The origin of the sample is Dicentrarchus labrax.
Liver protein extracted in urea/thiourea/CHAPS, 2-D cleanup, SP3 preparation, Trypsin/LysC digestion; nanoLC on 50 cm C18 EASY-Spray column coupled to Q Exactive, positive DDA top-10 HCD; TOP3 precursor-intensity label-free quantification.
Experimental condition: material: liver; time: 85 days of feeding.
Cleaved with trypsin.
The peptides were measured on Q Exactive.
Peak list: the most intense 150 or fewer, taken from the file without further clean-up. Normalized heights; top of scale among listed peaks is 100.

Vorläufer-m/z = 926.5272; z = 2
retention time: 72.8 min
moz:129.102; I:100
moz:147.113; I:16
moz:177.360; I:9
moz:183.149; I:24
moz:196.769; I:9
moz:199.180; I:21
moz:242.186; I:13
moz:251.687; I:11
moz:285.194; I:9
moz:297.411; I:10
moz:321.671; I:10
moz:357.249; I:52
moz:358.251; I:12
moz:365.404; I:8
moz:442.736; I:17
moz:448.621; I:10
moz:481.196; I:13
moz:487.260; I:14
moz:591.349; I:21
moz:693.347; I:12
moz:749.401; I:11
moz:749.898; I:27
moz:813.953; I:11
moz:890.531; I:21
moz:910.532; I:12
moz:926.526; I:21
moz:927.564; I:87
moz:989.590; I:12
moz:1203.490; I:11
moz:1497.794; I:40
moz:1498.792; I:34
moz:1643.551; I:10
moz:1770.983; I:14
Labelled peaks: y1+ +K at 147.11, y3+ +PI at 357.25, y5+ +SF at 591.35, y8+ +LSV at 890.53, y9+ +V at 989.59, y13+ at 1497.79, y13++ at 749.40, y1-H2O+ at 129.10, y2-H2O+ at 242.19, a2+ at 199.18, precursor++ at 926.53, y3+ isotope at 358.25, y13+ isotope at 1498.79
Rank 1: IIKPC[Carbamidomethyl]NHVLSVSFPIK (prob. 90%)
PTMs: carbamidomethylation on C5
Elemental formula: C86H142N22O21S
Observed mass: 1851.040 Da